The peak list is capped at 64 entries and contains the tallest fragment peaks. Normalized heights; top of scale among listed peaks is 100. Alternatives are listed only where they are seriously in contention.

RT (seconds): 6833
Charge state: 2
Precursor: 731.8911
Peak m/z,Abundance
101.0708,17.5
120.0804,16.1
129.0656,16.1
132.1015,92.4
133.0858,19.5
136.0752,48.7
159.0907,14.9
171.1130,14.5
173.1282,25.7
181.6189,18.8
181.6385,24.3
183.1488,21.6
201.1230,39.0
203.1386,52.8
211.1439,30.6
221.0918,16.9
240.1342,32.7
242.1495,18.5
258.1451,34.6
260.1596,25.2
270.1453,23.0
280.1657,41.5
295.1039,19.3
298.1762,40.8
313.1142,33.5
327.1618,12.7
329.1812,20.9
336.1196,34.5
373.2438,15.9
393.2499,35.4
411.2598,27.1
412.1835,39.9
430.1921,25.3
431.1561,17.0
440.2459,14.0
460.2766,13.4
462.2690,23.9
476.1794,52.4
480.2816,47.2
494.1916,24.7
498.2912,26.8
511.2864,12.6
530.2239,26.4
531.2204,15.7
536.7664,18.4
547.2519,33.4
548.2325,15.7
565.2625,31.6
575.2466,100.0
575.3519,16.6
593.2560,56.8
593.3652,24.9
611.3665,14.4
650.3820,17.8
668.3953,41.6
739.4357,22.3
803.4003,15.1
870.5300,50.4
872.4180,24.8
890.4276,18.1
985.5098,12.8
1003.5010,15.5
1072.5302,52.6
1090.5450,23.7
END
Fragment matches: 101.0708 [internal GA-CO], 129.0656 [internal GA], 132.1015 [y1], 136.0752 [imm Y], 171.1130 [internal LG], 173.1282 [internal TV-CO], 183.1488 [internal PL-CO], 201.1230 [internal TV], 203.1386 [y2], 211.1439 [internal PL], 221.0918 [b2], 240.1342 [internal GTV-H2O], 242.1495 [y3-H2O], 258.1451 [internal GTV], 260.1596 [y3], 280.1657 [internal TVP-H2O], 298.1762 [internal TVP], 329.1812 [internal SLGA], 336.1196 [b3], 373.2438 [y4], 411.2598 [internal TVPL], 460.2766 [y5], 476.1794 [b5-H2O], 494.1916 [b5], 498.2912 [internal PLSLS], 565.2625 [a6], 575.2466 [b6-H2O], 593.2560 [b6], 803.4003 [b8], 870.5300 [y9], 872.4180 [b9-H2O], 890.4276 [b9], 985.5098 [b10-H2O], 1003.5010 [b10], 1072.5302 [b11-H2O], 1090.5450 [b11]
Candidates:
1. YGDGTVPLSLSLGAL: 99%
Chemical formula: C66H107N15O22
Calculated mass: 1461.7715 Da
Mass error: -2.6 ppm
Share of listed intensity explained: 65%
Backbone bonds with an ion: 11 of 14
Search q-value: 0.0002
Specificity: one end was not made by the enzyme
Order not fixed by the main ion series: Y1-G2, G4-T5, P7-L8

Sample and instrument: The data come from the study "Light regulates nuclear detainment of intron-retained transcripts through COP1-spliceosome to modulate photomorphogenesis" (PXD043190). The analysed material came from Arabidopsis thaliana. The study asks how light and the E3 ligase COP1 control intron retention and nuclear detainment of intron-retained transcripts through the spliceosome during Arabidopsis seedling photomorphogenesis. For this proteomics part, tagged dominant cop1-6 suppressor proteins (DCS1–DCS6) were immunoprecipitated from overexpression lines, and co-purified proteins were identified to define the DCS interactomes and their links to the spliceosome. Protease used: trypsin. The peptide ions were fragmented by HCD; the mass spectrometer was Orbitrap Fusion.